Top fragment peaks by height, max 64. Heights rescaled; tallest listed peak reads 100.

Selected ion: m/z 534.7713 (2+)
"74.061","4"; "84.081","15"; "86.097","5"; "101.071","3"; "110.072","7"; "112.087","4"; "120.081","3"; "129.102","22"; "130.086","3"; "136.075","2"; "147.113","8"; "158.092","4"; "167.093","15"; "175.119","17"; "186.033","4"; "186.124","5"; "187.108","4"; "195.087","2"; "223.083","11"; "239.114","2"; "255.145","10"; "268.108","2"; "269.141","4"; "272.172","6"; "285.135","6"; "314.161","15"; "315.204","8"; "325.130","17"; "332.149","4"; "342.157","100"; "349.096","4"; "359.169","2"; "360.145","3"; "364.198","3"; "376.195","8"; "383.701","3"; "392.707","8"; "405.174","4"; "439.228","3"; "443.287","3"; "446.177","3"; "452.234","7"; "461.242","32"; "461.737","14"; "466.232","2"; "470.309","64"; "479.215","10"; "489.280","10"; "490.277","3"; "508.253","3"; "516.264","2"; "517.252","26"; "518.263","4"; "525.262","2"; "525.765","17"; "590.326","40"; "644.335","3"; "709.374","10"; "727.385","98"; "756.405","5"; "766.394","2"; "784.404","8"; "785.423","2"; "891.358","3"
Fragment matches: 74.061 imm. T; 86.097 imm. L/I; 110.072 imm. H; 112.087 imm. R-NH3; 120.081 imm. F; 158.092 y(1)-NH3; 175.119 y(1); 239.114 internal HT; 314.161 a(2); 332.149 internal H[Carbamidomethyl]H; 342.157 b(2); 359.169 y(4)-NH3; 364.198 y(7)^2; 376.195 y(4); 452.234 y(8)-H2O^2; 461.242 y(8)^2; 479.215 b(3); 489.280 y(5); 525.765 prec-H2O^2; 590.326 y(6); 709.374 y(7)-H2O; 727.385 y(7)
Best match: FH[Carbamidomethyl]HTIGGSR (favoured, 65%)
Observed mass: 1067.528 Da

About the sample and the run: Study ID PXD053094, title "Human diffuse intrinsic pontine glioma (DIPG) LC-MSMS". The origin of the sample is Homo sapiens. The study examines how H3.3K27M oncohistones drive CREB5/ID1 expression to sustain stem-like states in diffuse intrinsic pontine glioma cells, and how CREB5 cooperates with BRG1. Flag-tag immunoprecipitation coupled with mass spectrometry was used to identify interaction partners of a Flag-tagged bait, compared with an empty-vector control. Experimental condition: material: anti-Flag immunoprecipitate from whole-cell lysate; extract: Flag affinity pull-down, SDS-PAGE gel bands. Peptides were generated by digestion with trypsin. Data were collected with HCD fragmentation on Q Exactive HF.